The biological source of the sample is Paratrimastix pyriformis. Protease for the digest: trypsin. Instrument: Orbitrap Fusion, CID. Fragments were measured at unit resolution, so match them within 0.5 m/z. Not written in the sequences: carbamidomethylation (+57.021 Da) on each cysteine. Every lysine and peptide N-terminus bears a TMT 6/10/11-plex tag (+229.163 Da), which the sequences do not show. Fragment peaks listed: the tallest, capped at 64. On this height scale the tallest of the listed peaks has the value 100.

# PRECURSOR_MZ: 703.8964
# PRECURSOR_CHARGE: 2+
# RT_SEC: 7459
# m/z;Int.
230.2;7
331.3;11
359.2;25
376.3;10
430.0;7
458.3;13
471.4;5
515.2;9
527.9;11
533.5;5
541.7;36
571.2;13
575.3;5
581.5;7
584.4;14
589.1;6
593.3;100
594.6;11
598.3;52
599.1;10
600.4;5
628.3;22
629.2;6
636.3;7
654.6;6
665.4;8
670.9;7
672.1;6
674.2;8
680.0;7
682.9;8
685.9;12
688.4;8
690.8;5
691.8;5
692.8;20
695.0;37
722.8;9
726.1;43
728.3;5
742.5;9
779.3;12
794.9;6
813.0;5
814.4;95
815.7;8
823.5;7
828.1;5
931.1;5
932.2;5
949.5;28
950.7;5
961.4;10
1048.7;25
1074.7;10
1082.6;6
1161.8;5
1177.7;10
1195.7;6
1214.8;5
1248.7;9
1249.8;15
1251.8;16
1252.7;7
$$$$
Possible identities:
1. EVGLADFLSAR, probability 0.99
Mods: only the fixed ones | Chemical formula: C60[13C]4H104N15[15N]O19 | Calculated mass: 1405.7768 Da | Mass error: +1.0 ppm | Source protein: Tryptophanyl-tRNA synthetase (PAPYR_6245, A0ABQ8UFU8) | Organism: Paratrimastix pyriformis | Cleavage: one end was not made by the enzyme
Peak labels: a1 331.3, b1 359.2, b2 458.3, b3 515.2, y5-H2O 575.3, y5 593.3, a4 600.4, b4 628.3, b4 M+1 629.2, precursor-H2O²⁺ 695.0, y7 779.3, b6 814.4, y9 949.5, b7 961.4, y10 1048.7, b8 1074.7, b10-H2O 1214.8